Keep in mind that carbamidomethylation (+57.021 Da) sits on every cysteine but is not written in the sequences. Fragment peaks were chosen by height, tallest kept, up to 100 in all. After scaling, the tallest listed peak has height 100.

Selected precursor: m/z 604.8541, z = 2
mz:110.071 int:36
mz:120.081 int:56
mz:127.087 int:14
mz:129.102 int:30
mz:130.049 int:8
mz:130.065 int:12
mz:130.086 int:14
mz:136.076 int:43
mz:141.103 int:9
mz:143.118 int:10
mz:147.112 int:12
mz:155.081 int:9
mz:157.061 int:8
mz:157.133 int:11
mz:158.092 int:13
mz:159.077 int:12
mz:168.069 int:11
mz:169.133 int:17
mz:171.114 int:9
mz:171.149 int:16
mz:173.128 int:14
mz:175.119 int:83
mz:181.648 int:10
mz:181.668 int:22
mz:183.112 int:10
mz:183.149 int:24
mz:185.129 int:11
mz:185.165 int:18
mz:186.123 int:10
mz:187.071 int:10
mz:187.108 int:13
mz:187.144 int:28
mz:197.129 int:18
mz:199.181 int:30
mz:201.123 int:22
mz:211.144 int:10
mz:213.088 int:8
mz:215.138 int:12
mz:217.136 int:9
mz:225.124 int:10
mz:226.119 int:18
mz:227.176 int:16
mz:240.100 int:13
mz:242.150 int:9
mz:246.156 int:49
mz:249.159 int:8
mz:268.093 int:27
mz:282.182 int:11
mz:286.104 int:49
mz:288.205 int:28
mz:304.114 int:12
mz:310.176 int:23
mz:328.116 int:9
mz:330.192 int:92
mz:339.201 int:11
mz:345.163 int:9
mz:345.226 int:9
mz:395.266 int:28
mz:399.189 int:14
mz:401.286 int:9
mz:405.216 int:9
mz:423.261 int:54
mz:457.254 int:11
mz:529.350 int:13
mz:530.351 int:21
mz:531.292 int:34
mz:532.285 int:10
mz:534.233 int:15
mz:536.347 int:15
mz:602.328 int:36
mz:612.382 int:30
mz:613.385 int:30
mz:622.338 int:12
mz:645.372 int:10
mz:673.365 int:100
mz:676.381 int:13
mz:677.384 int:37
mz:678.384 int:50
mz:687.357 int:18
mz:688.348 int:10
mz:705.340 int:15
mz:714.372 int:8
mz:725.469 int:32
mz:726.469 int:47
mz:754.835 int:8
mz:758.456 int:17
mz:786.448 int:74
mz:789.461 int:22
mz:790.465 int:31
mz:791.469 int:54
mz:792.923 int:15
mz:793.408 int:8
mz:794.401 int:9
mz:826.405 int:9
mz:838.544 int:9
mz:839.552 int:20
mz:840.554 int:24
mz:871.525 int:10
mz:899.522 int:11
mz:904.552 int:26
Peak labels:
* 175.119 = y1
* 246.156 = y2
* 531.292 = y5
* 602.328 = y6
* 673.365 = y7
* 786.448 = y8
* 310.176 = b3
* 423.261 = b4
* 536.347 = b5
* 158.092 = y1-NH3
* 183.112 = a2
* 282.182 = a3
* 395.266 = a4
* 242.150 = internal-AGL
Top hit: (-17.03)-QVVILAAGLDAR
Estimated confidence: confident, 99%
Modifications: cyclisation to pyroglutamate on the N-terminus
Molecular formula: C54H93N15O16
Calculated monoisotopic mass: 1207.6925 Da
Intensity explained: 25%
Observed mass: 1207.694 Da

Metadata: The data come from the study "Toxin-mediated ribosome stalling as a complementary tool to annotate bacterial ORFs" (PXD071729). The sample originates from Mycobacterium tuberculosis H37Rv. The protein sample was treated with trypsin for digestion. MS used: Orbitrap Eclipse.